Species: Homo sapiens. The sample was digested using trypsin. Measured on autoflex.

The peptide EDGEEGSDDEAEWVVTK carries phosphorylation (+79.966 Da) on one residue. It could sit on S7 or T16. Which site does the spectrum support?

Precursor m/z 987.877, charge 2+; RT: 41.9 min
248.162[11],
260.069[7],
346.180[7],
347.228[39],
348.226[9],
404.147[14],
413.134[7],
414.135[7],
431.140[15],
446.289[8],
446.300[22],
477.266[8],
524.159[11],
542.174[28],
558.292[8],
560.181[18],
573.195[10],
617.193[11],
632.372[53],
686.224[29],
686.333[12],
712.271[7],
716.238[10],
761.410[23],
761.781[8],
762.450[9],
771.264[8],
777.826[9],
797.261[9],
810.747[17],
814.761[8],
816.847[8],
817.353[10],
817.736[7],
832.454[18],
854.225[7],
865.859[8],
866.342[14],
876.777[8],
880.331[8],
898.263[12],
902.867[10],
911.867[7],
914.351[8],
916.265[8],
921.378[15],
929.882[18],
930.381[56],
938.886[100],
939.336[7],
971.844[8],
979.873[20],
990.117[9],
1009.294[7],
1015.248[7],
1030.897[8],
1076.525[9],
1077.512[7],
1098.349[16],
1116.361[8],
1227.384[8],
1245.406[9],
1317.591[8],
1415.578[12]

The modified residue is S7: EDGEEGS(+79.97)DDEAEWVVTK. Ion evidence (y3 at 347.228, y5 at 632.372 and y6 at 761.410) fits S7, not T16.

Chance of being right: 99%
Fragment ions: p-H3PO4++ (938.886), y5 (632.372), y3 (347.228), b7-H3PO4 (686.224), b5-H2O (542.174), y6 (761.410), y4 (446.300), b5 (560.181), y7 (832.454), b4 (431.140), y12 (1415.578), b6 (617.193), y2 (248.162), y15-H3PO4++ M+1 (817.353), y9 (1076.525), b12-H3PO4 (1245.406), b9-H3PO4 (916.265), y12-H3PO4 (1317.591), y15-H3PO4++ (816.847), b11-H3PO4 (1116.361), y15++ (865.859), y16-H2O++ (914.351), b4-H2O (413.134)